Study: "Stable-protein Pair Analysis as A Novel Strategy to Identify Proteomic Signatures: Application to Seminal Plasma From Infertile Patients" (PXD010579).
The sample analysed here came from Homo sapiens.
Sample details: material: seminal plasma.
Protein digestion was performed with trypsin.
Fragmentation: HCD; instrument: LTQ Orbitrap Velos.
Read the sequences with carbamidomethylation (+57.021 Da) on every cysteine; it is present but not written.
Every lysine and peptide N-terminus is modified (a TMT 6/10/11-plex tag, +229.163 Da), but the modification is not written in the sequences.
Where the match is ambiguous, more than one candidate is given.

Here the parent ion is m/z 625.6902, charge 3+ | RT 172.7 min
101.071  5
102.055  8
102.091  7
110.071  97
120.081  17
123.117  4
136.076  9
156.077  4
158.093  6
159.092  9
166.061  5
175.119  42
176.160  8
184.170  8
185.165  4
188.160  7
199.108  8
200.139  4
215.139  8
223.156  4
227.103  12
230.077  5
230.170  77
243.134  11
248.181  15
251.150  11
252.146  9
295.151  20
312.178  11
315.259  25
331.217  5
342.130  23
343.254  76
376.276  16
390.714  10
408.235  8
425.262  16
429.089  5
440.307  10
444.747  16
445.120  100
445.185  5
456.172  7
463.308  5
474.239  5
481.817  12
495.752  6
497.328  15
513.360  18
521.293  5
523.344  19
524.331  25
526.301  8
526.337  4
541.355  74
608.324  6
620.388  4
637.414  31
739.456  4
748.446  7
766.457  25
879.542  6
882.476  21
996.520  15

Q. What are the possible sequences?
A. LPTPEDNLEIVLHR (prob. 99%)

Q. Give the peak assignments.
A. 175.119 -> y1+, 312.178 -> y2+, 425.262 -> y3+, 524.331 -> y4+, 637.414 -> y5+, 766.457 -> y6+, 879.542 -> y7+, 343.254 -> b1+, 440.307 -> b2+, 541.355 -> b3+, 882.476 -> b6+, 996.520 -> b7+, 158.093 -> y1-NH3+, 295.151 -> y2-NH3+, 408.235 -> y3-NH3+, 748.446 -> y6-H2O+, 523.344 -> b3-H2O+, 315.259 -> a1+, 513.360 -> a3+, 199.108 -> internal-PT, 215.139 -> internal-LE-CO, 223.156 -> internal-LH-CO, 227.103 -> internal-PE, 230.077 -> internal-DN, 243.134 -> internal-LE, 251.150 -> internal-LH, 342.130 -> internal-PED, 456.172 -> internal-PEDN, 102.055 -> immonium E, 110.071 -> immonium H, 230.170 -> whole tag

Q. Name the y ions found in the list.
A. y1, y2, y3, y4, y5, y6 and y7.

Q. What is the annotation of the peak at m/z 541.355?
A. The ion observed at m/z 541.355 is b3+. It represents the first 3 residues (LPT), charge 1+.